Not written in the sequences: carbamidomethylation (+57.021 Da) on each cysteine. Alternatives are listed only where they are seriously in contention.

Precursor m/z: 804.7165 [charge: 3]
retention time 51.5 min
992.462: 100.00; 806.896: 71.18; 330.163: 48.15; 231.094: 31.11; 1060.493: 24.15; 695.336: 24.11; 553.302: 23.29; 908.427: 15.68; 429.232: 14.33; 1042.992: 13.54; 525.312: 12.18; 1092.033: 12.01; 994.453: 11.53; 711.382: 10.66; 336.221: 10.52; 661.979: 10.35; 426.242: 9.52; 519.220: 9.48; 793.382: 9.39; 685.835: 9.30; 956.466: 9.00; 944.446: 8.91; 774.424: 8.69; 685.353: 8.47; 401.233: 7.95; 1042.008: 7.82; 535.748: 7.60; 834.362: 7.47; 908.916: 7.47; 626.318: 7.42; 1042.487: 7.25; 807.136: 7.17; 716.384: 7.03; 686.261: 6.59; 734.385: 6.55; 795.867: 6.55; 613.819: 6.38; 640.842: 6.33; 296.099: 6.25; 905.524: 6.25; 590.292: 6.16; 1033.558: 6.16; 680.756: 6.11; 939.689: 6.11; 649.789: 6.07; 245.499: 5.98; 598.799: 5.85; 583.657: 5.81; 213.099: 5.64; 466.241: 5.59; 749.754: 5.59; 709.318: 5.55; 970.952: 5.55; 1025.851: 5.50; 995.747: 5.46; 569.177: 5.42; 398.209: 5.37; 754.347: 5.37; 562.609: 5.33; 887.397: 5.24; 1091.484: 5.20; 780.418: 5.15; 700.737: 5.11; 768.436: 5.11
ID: TEVVPALDDLNSHVTCSVYHR [tentative, 60%]
Precursor neutral mass: 2411.128 Da
Ion assignments: 908.43 = y15²⁺ | 992.46 = y17²⁺ +PA | 1042.01 = y18²⁺ +V | 231.09 = b2 +TE | 330.16 = b3 +V | 429.23 = b4 +V | 1042.49 = b19-NH3²⁺ | 1042.99 = b19-NH3²⁺ M+1

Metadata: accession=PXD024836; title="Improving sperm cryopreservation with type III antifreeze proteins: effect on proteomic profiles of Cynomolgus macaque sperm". The sample: organism: Macaca fascicularis; material: sperm. The peptides result from digestion with trypsin. Data acquired on timsTOF Pro.